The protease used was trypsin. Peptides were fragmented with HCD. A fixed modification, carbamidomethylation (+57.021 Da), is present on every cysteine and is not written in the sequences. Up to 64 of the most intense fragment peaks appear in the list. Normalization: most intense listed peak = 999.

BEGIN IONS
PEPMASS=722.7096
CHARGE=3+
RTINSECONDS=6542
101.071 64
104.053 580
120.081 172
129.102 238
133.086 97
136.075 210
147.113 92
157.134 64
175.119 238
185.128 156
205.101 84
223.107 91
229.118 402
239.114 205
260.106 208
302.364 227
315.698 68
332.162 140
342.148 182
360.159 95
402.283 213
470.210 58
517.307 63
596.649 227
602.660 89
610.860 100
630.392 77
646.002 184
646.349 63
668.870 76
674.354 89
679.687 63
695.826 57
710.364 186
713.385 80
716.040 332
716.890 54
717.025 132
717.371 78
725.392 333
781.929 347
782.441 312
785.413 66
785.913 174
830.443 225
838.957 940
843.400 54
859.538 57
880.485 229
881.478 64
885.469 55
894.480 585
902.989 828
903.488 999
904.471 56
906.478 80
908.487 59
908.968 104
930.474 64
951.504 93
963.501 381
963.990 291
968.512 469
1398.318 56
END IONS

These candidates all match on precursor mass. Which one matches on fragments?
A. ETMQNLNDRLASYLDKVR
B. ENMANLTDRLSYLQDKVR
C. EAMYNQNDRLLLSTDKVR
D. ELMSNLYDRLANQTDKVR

A, namely ETMQNLNDRLASYLDKVR. b and y ions matched to peaks: 12 for A, 3 for B, 3 for C and 3 for D.

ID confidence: good, 85%
Other possibilities: LTM[+15.9949]QNLNDRLASYLDKVR | speculative, 5%
Labelled peaks (top candidate):
imm(Q) 101.071
imm(M) 104.053
imm(Y) 136.075
internal LA-CO 157.134
y_1+ 175.119
internal LA 185.128
internal LD 229.118
internal MQ 260.106
y_5++ 315.698
y_3+ 402.283
y_4+ 517.307
y_10++ 610.860
y_5+ 630.392
y_16+++ 646.002
y_17+++ 679.687
y_12-NH3++ 716.890
precursor-NH3+++ 717.025
y_12++ 725.392
y_13++ 781.929
y_14-NH3++ 830.443
y_14++ 838.957
y_7+ 880.485
y_15-NH3++ 894.480
y_15++ 902.989
y_15++ iso1 903.488
y_16++ 968.512